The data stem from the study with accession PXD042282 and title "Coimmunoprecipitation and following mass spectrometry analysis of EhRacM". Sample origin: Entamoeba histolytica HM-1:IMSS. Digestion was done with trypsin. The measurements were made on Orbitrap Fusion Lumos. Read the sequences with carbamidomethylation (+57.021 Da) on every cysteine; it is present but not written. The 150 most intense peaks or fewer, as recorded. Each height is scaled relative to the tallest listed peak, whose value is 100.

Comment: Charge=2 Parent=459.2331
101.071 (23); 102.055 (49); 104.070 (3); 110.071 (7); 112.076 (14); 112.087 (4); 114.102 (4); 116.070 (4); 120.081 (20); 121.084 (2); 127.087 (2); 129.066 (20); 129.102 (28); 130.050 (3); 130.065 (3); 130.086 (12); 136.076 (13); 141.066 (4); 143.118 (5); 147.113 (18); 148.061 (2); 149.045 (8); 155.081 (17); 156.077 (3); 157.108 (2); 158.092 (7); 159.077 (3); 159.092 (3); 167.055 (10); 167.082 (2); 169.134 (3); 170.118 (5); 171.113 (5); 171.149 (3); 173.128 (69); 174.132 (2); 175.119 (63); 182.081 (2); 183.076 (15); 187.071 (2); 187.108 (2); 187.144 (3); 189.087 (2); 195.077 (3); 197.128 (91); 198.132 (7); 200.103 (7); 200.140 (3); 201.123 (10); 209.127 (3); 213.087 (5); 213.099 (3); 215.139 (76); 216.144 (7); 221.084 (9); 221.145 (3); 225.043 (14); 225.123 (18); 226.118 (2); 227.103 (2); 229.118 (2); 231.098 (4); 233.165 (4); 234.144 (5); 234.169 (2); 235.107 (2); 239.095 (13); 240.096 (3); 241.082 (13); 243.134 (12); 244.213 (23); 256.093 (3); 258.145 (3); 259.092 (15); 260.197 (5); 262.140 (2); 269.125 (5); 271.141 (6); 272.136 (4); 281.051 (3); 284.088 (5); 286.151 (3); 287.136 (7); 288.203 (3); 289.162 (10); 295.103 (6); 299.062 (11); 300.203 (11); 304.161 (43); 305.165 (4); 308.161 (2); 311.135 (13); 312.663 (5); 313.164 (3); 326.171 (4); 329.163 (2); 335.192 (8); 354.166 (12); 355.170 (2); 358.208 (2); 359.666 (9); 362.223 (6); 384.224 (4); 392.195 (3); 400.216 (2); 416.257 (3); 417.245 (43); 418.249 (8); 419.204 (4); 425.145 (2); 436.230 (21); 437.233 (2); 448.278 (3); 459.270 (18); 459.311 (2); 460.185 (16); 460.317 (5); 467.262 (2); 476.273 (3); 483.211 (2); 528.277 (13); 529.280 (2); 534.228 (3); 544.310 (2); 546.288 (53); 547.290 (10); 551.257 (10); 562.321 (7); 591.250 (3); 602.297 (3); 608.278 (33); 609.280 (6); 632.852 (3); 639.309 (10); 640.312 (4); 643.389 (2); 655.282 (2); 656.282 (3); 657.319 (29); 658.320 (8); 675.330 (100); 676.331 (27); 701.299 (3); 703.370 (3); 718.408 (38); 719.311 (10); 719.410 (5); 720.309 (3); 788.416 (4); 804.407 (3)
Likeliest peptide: EIEEIER
Match probability: 0.99
Next best: none close
PTMs: none
Elemental formula: C38H64N10O16
Monoisotopic mass: 916.4502 Da
Precursor error: +1.6 ppm
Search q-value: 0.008
Measured neutral mass: 916.452 Da
Order not shown by the fragments: none
Interpreted peaks:
  102.055 a(1)
  112.087 imm. R-17
  157.108 y(1)-18
  158.092 y(1)-17
  175.119 y(1)
  215.139 a(2)
  216.144 a(2)+i
  225.123 b(2)-18
  243.134 b(2)
  286.151 y(2)-18
  287.136 y(2)-17
  304.161 y(2)
  305.165 y(2)+i
  329.163 y(5)-18^2
  354.166 b(3)-18
  355.170 b(3)-18+i
  400.216 y(3)-17
  417.245 y(3)
  418.249 y(3)+i
  483.211 b(4)-18
  528.277 y(4)-18
  529.280 y(4)-18+i
  546.288 y(4)
  547.290 y(4)+i
  657.319 y(5)-18
  658.320 y(5)-18+i
  675.330 y(5)
  676.331 y(5)+i
  788.416 y(6)